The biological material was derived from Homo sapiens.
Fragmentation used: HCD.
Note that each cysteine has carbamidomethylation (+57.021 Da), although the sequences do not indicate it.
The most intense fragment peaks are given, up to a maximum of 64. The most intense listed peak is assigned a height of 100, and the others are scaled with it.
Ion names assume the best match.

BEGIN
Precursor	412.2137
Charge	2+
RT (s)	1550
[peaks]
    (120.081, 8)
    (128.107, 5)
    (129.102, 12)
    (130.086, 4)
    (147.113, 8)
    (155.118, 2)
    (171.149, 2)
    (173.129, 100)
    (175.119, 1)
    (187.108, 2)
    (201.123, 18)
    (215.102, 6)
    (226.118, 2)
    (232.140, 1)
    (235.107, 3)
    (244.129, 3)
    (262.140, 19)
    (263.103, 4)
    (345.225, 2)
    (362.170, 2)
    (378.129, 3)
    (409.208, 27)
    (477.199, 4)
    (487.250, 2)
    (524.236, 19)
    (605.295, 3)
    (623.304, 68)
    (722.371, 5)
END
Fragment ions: y1 147.113; y2 262.140; y3 409.208; y4 524.236; y5 623.304; y6 722.371; b2 201.123; y1-H2O 129.102; y1-NH3 130.086; y2-H2O 244.129; y5-H2O 605.295; a2 173.129; int. VD-CO 187.108; int. VD 215.102; int. DF-CO 235.107; int. DF 263.103; int. VDF 362.170; int. DFD 378.129; int. VDFD 477.199; imm(F) 120.081
Putative peptide: TVVDFDK
Confidence: 99%
Competing matches: nothing close
PTMs: none
Molecular formula: C37H58N8O13
Theoretical neutral mass: 822.4123 Da
Error: +0.6 ppm
Backbone bonds with an ion: 6 of 6
Source protein: Synaptotagmin-17 (SYT17, Q9BSW7)
Location: 277-283
Measured neutral mass: 822.413 Da